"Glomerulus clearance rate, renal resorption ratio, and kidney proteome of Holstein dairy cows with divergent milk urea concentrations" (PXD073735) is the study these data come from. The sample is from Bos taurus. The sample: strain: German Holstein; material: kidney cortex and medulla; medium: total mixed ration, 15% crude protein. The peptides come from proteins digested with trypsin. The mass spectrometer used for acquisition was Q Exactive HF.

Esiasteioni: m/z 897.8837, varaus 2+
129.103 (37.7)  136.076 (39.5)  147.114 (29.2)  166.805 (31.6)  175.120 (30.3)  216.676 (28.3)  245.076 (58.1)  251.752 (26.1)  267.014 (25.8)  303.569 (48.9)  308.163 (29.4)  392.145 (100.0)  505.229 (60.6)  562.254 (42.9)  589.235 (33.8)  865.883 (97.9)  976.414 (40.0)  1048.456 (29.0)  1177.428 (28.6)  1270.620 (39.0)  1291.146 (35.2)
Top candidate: DEFLLHM(+15.99)SEDNWDK - probable
Theoretical neutral mass: 1793.7567 Da; Mass error: -2.1 ppm; Share of listed intensity explained: 52%; Bonds covered: 6 of 13; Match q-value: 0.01; Organism: Bos taurus; Neutral mass: 1793.753 Da; Order not shown by the fragments: D1-E2, H6-D10, N11-D13
Peak annotations: 147.11 is y1 +K, 562.25 is y4 +NWD, 589.24 is y9++, 245.08 is b2 +DE, 392.15 is b3 +F, 505.23 is b4 +L, 129.10 is y1-H2O, 865.88 is p-CH4SO++